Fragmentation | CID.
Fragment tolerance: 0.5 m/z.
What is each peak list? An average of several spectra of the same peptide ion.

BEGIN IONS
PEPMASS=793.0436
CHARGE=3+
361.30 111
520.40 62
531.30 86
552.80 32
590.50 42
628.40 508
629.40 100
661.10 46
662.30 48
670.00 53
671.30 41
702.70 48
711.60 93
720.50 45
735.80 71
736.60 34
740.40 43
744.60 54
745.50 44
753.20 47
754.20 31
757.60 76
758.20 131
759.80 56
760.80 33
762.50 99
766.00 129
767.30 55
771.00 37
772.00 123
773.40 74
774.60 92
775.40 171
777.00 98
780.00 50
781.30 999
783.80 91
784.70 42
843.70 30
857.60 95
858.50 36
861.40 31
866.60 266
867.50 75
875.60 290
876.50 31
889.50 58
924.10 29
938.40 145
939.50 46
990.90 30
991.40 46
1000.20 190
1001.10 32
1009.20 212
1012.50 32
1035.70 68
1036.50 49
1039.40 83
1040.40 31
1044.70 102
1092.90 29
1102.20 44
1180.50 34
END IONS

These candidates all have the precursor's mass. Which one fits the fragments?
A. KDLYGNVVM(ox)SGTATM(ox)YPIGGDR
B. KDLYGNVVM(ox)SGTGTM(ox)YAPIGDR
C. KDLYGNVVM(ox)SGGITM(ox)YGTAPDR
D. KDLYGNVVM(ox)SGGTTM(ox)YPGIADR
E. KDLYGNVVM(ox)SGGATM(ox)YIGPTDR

KDLYGNVVM(ox)SGGTTM(ox)YPGIADR, candidate D. The matched b and y ions number 12 for A, 16 for B, 10 for C, 20 for D and 10 for E.

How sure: very high, 98%
Matched peaks: y3 (361.30), y5 (531.30), y6 (628.40), y8 (938.40), y9 (1039.40), y13 2+ (671.30), b8 (889.50), b13 2+ (670.00), b14 2+ (720.50), b16 2+ (875.60), b17 2+ (924.10), b19 2+ (1009.20), b20 2+ (1044.70), b21 2+ (1102.20), b14-H2O 2+ (711.60), b16-H2O 2+ (866.60), b19-H2O 2+ (1000.20), a7 (762.50), y6 13C (629.40), y8 13C (939.50), y9 13C (1040.40)